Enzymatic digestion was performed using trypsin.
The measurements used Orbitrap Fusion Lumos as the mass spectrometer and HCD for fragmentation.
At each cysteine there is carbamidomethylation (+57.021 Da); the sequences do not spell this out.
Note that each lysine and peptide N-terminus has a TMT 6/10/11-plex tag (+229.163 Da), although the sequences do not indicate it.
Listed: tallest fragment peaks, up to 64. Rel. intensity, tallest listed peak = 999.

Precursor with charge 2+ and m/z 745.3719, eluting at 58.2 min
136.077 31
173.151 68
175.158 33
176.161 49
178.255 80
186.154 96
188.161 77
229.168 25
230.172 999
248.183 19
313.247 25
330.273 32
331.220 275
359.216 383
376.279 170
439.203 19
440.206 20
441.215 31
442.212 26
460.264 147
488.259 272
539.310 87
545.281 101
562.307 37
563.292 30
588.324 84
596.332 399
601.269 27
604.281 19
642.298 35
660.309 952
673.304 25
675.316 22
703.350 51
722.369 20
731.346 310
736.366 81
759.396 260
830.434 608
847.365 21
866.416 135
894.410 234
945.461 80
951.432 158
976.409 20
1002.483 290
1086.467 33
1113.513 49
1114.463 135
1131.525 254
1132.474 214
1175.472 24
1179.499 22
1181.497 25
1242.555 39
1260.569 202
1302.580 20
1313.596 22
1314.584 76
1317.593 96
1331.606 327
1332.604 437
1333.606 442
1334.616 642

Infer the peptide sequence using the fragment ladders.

The 2+ precursor ion, m/z 745.3719, has neutral mass 1488.729 Da.

The y series goes from the C-terminus, and its starting value is water plus a proton (19.018):
y1 376.279: +357.261 = K(+229.16)
y2 539.310: +163.031 = M(+31.99)
y3 596.332: +57.022 = G
y4 759.396: +163.064 = Y
y5 830.434: +71.038 = A
y6 945.461: +115.027 = D
y7 1002.483: +57.022 = G
y8 1131.525: +129.042 = E
Last y ion to whole peptide (MH+): 358.21 = E with the terminal +229.16

b ions, from the N-terminus, starting at a proton (1.007):
b1 359.216: +358.209 = E with the terminal +229.16
b2 488.259: +129.043 = E
b3 545.281: +57.022 = G
b4 660.309: +115.028 = D
b5 731.346: +71.037 = A
b6 894.410: +163.064 = Y
b7 951.432: +57.022 = G
b8 1114.463: +163.031 = M(+31.99)
From the final b ion to the whole peptide (MH+ minus water): 357.26 = K(+229.16)

Peptide match EEGDAYGM(diox)K; calc. mass 1488.717 Da.

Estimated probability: 0.90
Ions assigned:
136.077: Y immonium
230.172: whole tag
331.220: a1
359.216: b1
376.279: y1
460.264: a2
488.259: b2
539.310: y2
545.281: b3
596.332: y3
642.298: b4-18
660.309: b4
703.350: a5
731.346: b5
736.366: prec-18^2+
759.396: y4
830.434: y5
866.416: a6
894.410: b6
945.461: y6
951.432: b7
1002.483: y7
1086.467: a8
1113.513: y8-18
1114.463: b8
1131.525: y8